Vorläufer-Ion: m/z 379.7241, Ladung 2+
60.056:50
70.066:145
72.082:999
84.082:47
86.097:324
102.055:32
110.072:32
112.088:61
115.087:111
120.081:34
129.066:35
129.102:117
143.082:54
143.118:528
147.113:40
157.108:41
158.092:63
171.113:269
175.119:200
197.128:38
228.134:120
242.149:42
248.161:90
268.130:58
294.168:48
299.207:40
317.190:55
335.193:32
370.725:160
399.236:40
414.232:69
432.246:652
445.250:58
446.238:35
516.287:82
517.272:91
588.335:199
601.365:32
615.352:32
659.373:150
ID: VAGVPSTK 99%
Modified residues: none | Formula: C33H59N9O11 | Calculated mass: 757.4334 Da | Precursor mass error: +0.3 ppm | Matched intensity: 67% | Cleavages seen: 7 of 7 | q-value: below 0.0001 | From protein: Imidazoleglycerol-phosphate dehydratase (hisB, Q0RFU8)
What each peak is:
- 147.113: y1
- 248.161: y2
- 335.193: y3
- 432.246: y4
- 588.335: y6
- 659.373: y7
- 171.113: b2
- 228.134: b3
- 129.102: y1-H2O
- 414.232: y4-H2O
- 143.118: a2
- 129.066: internal AG
- 197.128: internal VP
- 70.066: Imm-P
- 72.082: Imm-V
- 84.082: Imm-K-NH3

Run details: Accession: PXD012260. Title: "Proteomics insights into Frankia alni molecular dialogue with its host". Material from Frankia alni ACN14a was analysed. Experimental condition: strain: ACN14a. The protease used was trypsin. Analysis was carried out on Q Exactive.